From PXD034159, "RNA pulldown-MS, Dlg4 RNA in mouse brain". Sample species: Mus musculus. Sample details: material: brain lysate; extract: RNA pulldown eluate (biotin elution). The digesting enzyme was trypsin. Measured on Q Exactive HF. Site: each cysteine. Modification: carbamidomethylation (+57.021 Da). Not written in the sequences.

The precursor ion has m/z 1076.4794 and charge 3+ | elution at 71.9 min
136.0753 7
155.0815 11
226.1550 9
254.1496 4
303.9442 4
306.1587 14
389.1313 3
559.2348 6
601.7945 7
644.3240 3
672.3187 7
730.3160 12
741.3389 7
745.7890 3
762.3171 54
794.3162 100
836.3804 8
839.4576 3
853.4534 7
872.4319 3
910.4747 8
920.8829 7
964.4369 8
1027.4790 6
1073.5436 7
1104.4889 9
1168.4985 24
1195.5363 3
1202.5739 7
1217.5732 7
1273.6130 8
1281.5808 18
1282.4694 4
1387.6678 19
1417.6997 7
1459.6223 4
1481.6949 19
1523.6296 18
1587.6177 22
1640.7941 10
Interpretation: FPPLGGGGGIGYEANPGVPPATM(+15.99)SGSMM(+15.99)GSDMR
How sure: 0.40
Could also be: FPPLGGGGGIGYEANPGVPPATM(+15.99)SGSM(+15.99)MGSDMR (prob. 0.35); FPPLGGGGGIGYEANPGVPPATMSGSM(+15.99)M(+15.99)GSDMR (prob. 0.15)
The site of the modification is ambiguous.
Source protein: Splicing factor, proline- and glutamine-rich (Sfpq, Q8VIJ6)
Protein positions: 623-655
Labelled peaks under the best match:
m/z 136.0753: imm Y
m/z 155.0815: int(PG)
m/z 254.1496: int(PGV)
m/z 306.1587: y2
m/z 745.7890: y14²⁺
m/z 762.3171: y15-CH4SO²⁺
m/z 794.3162: y15²⁺
m/z 853.4534: b10
m/z 910.4747: b11
m/z 920.8829: y18²⁺
m/z 1073.5436: b12
m/z 1202.5739: b13
m/z 1273.6130: b14
m/z 1387.6678: b15
m/z 1523.6296: y15-CH4SO
m/z 1587.6177: y15
m/z 1640.7941: b18
Probably co-isolated: DSEGLGISIIGM(+15.99)GAGADM(+15.99)GLEK [z=2] - b4 389.1313, b6 559.2348, b7 672.3187, y8 836.3804, b9 872.4319, y10 964.4369, y12 1168.4985, y13 1281.5808, y15 1481.6949